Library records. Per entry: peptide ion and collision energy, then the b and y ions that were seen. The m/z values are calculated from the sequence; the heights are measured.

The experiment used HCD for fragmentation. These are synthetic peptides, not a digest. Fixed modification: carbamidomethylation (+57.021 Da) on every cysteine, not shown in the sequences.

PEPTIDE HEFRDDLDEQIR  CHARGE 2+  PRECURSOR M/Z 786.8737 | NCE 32
175.119|69 <y(1)>, 267.109|31 <b(2)>, 416.262|15 <y(3)>, 545.304|79 <y(4)>, 570.278|7 <b(4)>, 579.247|9 <b(9)^2>
643.276|25 <b(10)^2>, 653.823|100 <y(10)^2>, 685.305|11 <b(5)>, 773.415|41 <y(6)>, 800.332|32 <b(6)>, 888.442|17 <y(7)>
1003.469|16 <y(8)>, 1028.443|53 <b(8)>, 1157.486|14 <b(9)>, 1285.544|10 <b(10)>, 1398.628|7 <b(11)>

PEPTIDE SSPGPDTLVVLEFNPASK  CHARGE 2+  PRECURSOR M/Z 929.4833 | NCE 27
147.113|1 <y(1)>, 175.071|1 <b(2)>, 234.145|1 <y(2)>, 305.182|1 <y(3)>, 329.146|1 <b(4)>, 402.235|5 <y(4)>
516.278|2 <y(5)>, 642.273|1 <b(7)>, 663.346|4 <y(6)>, 755.357|1 <b(8)>, 765.414|3 <y(14)^2>, 792.389|6 <y(7)>
793.925|1 <y(15)^2>, 842.451|100 <y(16)^2>, 854.425|2 <b(9)>, 885.967|2 <y(17)^2>, 905.473|8 <y(8)>, 953.494|1 <b(10)>
1004.541|11 <y(9)>, 1066.578|1 <b(11)>, 1103.609|8 <y(10)>, 1195.620|1 <b(12)>, 1216.694|3 <y(11)>, 1317.741|2 <y(12)>
1432.768|1 <y(13)>, 1456.732|1 <b(14)>, 1529.821|2 <y(14)>, 1586.842|2 <y(15)>, 1683.895|1 <y(16)>

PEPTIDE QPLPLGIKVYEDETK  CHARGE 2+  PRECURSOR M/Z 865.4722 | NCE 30
147.113|26 <y(1)>, 226.119|28 <b(2)>, 248.160|61 <y(2)>, 339.203|59 <b(3)>, 377.203|27 <y(3)>, 492.230|23 <y(4)>
591.306|4 <y(10)^2>, 621.273|9 <y(5)>, 696.374|100 <y(12)^2>, 752.917|40 <y(13)^2>, 784.336|28 <y(6)>, 792.419|9 <b(14)^2>
801.443|13 <y(14)^2>, 883.404|27 <y(7)>, 1011.499|46 <y(8)>, 1124.583|11 <y(9)>, 1181.605|49 <y(10)>, 1294.689|10 <y(11)>
1391.742|74 <y(12)>, 1504.826|16 <y(13)>

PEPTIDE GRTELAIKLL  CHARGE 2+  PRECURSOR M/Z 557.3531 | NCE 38
132.102|7 <y(1)>, 214.130|3 <b(2)>, 245.186|14 <y(2)>, 314.674|1 <b(6)^2>, 315.178|2 <b(3)>, 373.281|9 <y(3)>
435.264|1 <b(8)^2>, 444.220|13 <b(4)>, 491.806|34 <b(9)^2>, 557.304|17 <b(5)>, 628.341|100 <b(6)>, 741.425|85 <b(7)>
869.520|47 <b(8)>

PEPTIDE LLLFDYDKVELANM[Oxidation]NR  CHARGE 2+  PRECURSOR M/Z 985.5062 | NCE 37
175.119|8 <y(1)>, 227.175|100 <b(2)>, 289.162|7 <y(2)>, 340.259|16 <b(3)>, 436.197|2 <y(3)>, 487.328|1 <b(4)>
545.787|1 <y(9)^2>, 550.240|4 <y(4)>, 602.355|2 <b(5)>, 621.277|10 <y(5)>, 684.832|1 <y(11)^2>, 734.361|8 <y(6)>
742.346|1 <y(12)^2>, 815.880|1 <y(13)^2>, 863.404|16 <y(7)>, 872.422|2 <y(14)^2>, 880.445|1 <b(7)>, 962.472|9 <y(8)>
1008.540|1 <b(8)>, 1090.567|6 <y(9)>, 1107.609|2 <b(9)>, 1205.594|4 <y(10)>, 1236.651|1 <b(10)>, 1368.658|3 <y(11)>
1483.685|2 <y(12)>, 1630.753|1 <y(13)>, 1743.837|1 <y(14)>

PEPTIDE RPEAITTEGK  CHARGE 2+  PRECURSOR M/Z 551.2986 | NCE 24
147.113|13 <y(1)>, 204.134|85 <y(2)>, 254.161|5 <b(2)>, 333.177|9 <y(3)>, 383.204|4 <b(3)>, 434.225|7 <y(4)>
535.272|5 <y(5)>, 567.325|9 <b(5)>, 668.373|11 <b(6)>, 719.393|6 <y(7)>, 769.420|13 <b(7)>, 848.436|8 <y(8)>
898.463|100 <b(8)>, 945.489|17 <y(9)>, 955.484|22 <b(9)>

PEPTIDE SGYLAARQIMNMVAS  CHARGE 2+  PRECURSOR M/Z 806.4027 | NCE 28
106.050|2 <y(1)>, 177.087|7 <y(2)>, 276.155|4 <y(3)>, 308.124|14 <b(3)>, 407.196|2 <y(4)>, 421.208|5 <b(4)>
424.225|4 <b(8)^2>, 480.767|12 <b(9)^2>, 492.245|5 <b(5)>, 546.287|18 <b(10)^2>, 563.282|3 <b(6)>, 603.308|100 <b(11)^2>
668.829|70 <b(12)^2>, 718.363|3 <b(13)^2>, 719.383|4 <b(7)>, 847.442|8 <b(8)>, 960.526|23 <b(9)>, 1049.523|3 <y(9)>
1091.567|21 <b(10)>, 1120.560|3 <y(10)>, 1191.597|4 <y(11)>, 1205.609|24 <b(11)>, 1336.650|22 <b(12)>, 1435.719|5 <b(13)>

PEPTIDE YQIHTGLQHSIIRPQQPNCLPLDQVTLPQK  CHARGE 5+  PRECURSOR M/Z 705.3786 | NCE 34
147.113|12 <y(1)>, 275.171|5 <y(2)>, 292.129|32 <b(2)>, 372.224|100 <y(3)>, 405.213|5 <b(3)>, 485.308|11 <y(4)>
539.775|9 <b(9)^2>, 542.272|6 <b(4)>, 569.827|7 <y(10)^2>, 583.291|10 <b(10)^2>, 586.356|33 <y(5)>, 591.657|3 <b(15)^3>
634.343|21 <b(16)^3>, 639.833|5 <b(11)^2>, 643.320|3 <b(5)>, 685.424|15 <y(6)>, 696.375|5 <b(12)^2>, 700.341|3 <b(6)>
704.708|28 <b(18)^3>, 711.381|5 <y(18)^3>, 758.052|14 <b(19)^3>, 774.426|3 <b(13)^2>, 813.483|8 <y(7)>, 886.981|3 <b(15)^2>
928.510|14 <y(8)>, 941.484|9 <b(8)>, 951.011|19 <b(16)^2>, 1041.594|4 <y(9)>, 1056.558|10 <b(18)^2>, 1136.574|6 <b(19)^2>
1138.647|8 <y(10)>, 1179.652|4 <y(20)^2>

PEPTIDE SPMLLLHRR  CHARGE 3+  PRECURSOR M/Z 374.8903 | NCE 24
175.119|5 <y(1)>, 185.092|6 <b(2)>, 234.643|1 <y(3)^2>, 291.185|2 <y(4)^2>, 316.133|1 <b(3)>, 331.220|1 <y(2)>
347.727|8 <y(5)^2>, 404.269|35 <y(6)^2>, 429.217|1 <b(4)>, 468.279|1 <y(3)>, 469.789|100 <y(7)^2>, 474.776|2 <b(8)^2>
518.316|30 <y(8)^2>, 581.363|1 <y(4)>, 694.447|1 <y(5)>, 807.531|1 <y(6)>

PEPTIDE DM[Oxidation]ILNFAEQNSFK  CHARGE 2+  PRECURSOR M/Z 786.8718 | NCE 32
147.113|3 <y(1)>, 263.070|100 <b(2)>, 294.181|3 <y(2)>, 376.154|40 <b(3)>, 381.213|5 <y(3)>, 485.735|1 <y(8)^2>
489.238|4 <b(4)>, 495.256|9 <y(4)>, 603.281|1 <b(5)>, 623.315|9 <y(5)>, 729.358|1 <y(12)^2>, 750.349|2 <b(6)>
752.357|10 <y(6)>, 821.386|1 <b(7)>, 823.394|19 <y(7)>, 970.463|14 <y(8)>, 1084.506|25 <y(9)>, 1192.530|1 <b(10)>
1197.590|15 <y(10)>, 1310.674|5 <y(11)>

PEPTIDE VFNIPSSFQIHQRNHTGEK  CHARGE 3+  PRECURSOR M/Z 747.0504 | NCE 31
147.113|2 <y(1)>, 247.144|17 <b(2)>, 333.177|3 <y(3)>, 361.187|35 <b(3)>, 434.225|5 <y(4)>, 474.271|3 <b(4)>
571.283|1 <y(5)>, 685.326|1 <y(6)>, 747.882|3 <y(12)^2>, 791.398|3 <y(13)^2>, 834.914|6 <y(14)^2>, 841.427|3 <y(7)>
883.440|100 <y(15)^2>, 939.982|6 <y(16)^2>, 969.486|4 <y(8)>, 997.004|13 <y(17)^2>, 1070.538|1 <y(18)^2>, 1106.545|5 <y(9)>
1219.629|3 <y(10)>

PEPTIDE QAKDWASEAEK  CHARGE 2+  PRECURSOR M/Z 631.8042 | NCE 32
147.113|57 <y(1)>, 200.103|16 <b(2)>, 276.155|26 <y(2)>, 328.198|2 <b(3)>, 347.193|45 <y(3)>, 443.225|5 <b(4)>
458.712|4 <b(8)^2>, 476.235|16 <y(4)>, 494.230|4 <b(9)^2>, 532.256|45 <y(9)^2>, 558.751|4 <b(10)^2>, 563.267|59 <y(5)>
567.775|13 <y(10)^2>, 629.304|2 <b(5)>, 634.304|79 <y(6)>, 700.341|2 <b(6)>, 787.373|1 <b(7)>, 820.384|94 <y(7)>
916.416|4 <b(8)>, 935.411|100 <y(8)>, 987.453|2 <b(9)>, 1063.505|57 <y(9)>, 1116.496|7 <b(10)>, 1134.543|8 <y(10)>

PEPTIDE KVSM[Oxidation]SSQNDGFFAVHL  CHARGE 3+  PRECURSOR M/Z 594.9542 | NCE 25
132.102|36 <y(1)>, 228.171|7 <b(2)>, 269.161|30 <y(2)>, 293.671|15 <y(5)^2>, 367.205|8 <y(6)^2>, 368.229|11 <y(3)>
439.266|33 <y(4)>, 439.705|10 <b(8)^2>, 462.238|14 <b(4)>, 497.219|18 <b(9)^2>, 510.251|7 <y(9)^2>, 525.730|15 <b(10)^2>
549.270|10 <b(5)>, 586.335|100 <y(5)>, 636.302|7 <b(6)>, 733.403|17 <y(6)>, 764.361|21 <b(7)>, 790.425|40 <y(7)>
878.404|8 <b(8)>, 905.452|13 <y(8)>, 1019.495|10 <y(9)>, 1050.452|14 <b(10)>

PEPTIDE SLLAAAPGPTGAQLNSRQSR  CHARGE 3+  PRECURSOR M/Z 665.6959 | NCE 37
175.119|5 <y(1)>, 201.123|22 <b(2)>, 262.151|2 <y(2)>, 314.207|12 <b(3)>, 385.245|6 <b(4)>, 390.210|3 <y(3)>
430.738|1 <y(7)^2>, 456.282|4 <b(5)>, 494.768|1 <y(8)^2>, 527.319|1 <b(6)>, 530.286|1 <y(9)^2>, 546.311|1 <y(4)>
558.797|3 <y(10)^2>, 609.321|3 <y(11)^2>, 633.343|1 <y(5)>, 657.847|11 <y(12)^2>, 686.358|15 <y(13)^2>, 734.884|100 <y(14)^2>
747.386|1 <y(6)>, 770.403|20 <y(15)^2>, 805.922|17 <y(16)^2>, 841.440|20 <y(17)^2>, 860.470|1 <y(7)>, 897.982|6 <y(18)^2>
988.528|1 <y(8)>, 1059.565|1 <y(9)>, 1116.587|1 <y(10)>, 1217.635|1 <y(11)>, 1314.687|1 <y(12)>, 1371.709|1 <y(13)>